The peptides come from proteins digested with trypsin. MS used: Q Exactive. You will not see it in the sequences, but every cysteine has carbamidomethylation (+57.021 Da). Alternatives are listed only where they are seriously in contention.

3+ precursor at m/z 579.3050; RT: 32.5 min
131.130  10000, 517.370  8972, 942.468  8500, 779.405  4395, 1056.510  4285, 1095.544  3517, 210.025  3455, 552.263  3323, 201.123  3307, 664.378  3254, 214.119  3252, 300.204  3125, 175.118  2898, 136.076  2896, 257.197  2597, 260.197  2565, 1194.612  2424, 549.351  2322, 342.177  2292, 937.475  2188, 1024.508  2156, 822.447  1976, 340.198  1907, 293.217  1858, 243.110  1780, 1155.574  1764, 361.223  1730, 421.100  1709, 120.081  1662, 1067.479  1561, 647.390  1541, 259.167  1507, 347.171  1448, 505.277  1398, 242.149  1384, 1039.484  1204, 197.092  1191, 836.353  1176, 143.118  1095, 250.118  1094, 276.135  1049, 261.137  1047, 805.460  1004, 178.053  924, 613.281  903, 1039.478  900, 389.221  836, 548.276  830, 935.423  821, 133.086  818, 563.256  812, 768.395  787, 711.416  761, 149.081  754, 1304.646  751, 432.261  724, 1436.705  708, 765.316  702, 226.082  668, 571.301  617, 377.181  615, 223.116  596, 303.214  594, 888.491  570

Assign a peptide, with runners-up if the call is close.
1. TVVNQVASN(+0.98)GYRADLK, 99%

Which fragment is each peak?
136.076 imm. Y; 201.123 b2; 260.197 y2; 548.276 y10^2+; 768.395 y14^2+; 822.447 y7; 937.475 y8; 1024.508 y9; 1095.544 y10; 1194.612 y11; 1436.705 y13

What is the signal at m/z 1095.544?
The peak at m/z 1095.544 is y10: the last 10 residues (ASNGYRADLK), charge 1+.

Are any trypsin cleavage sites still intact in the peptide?
1 skipped, after R12.

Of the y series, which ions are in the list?
y2, y7, y8, y9, y10, y11, y13 and y14.

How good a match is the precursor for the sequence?
With a calculated m/z of 579.3040, the error comes to +1.8 ppm.